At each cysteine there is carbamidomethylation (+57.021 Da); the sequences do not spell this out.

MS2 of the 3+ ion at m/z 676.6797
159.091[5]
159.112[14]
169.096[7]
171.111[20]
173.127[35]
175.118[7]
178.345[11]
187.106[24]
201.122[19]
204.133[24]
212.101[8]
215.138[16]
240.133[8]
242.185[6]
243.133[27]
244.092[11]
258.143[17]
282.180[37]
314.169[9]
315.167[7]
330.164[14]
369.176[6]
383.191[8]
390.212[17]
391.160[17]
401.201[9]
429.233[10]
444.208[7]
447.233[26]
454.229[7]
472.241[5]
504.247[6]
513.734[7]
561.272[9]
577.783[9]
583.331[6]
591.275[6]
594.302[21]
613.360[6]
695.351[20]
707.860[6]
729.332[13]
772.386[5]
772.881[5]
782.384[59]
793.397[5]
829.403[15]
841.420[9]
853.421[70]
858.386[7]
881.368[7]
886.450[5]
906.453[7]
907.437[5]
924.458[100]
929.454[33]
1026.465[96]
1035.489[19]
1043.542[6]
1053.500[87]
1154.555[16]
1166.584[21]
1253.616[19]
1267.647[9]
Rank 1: AVSINEFLKPAEGGNYYR
Posterior probability: 99%
Backbone bonds with an ion: 11 of 17; Observed mass: 2027.017 Da
What each peak is: 175.118 y1; 729.332 y6; 858.386 y7; 1026.465 y9; 513.734 y9²⁺; 1154.555 y10; 577.783 y10²⁺; 1267.647 y11; 707.860 y12²⁺; 772.386 y13²⁺; 829.403 y14²⁺; 929.454 y16²⁺; 171.111 b2; 258.143 b3; 240.133 b3-H2O; 244.092 internal EGG; 315.167 internal SIN; 391.160 internal NEF; 444.208 internal SINE; 504.247 internal INEF; 772.881 y13²⁺ 13C
Probably mixed in: VSIEAASTFGWGK [z=2] - 187.106 b2; 204.133 y2; 390.212 y3; 429.233 b4; 447.233 y4; 594.302 y5; 695.351 y6; 782.384 y7; 853.421 y8; 906.453 b9; 924.458 y9; 1053.500 y10; 1166.584 y11; 1253.616 y12

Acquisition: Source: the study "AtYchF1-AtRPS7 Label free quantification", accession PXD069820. Species of origin: Arabidopsis thaliana. Experimental condition: material: whole seedlings; time: 11 days old. Protein digestion was performed with trypsin. Run on Orbitrap Fusion Lumos, fragmented with HCD.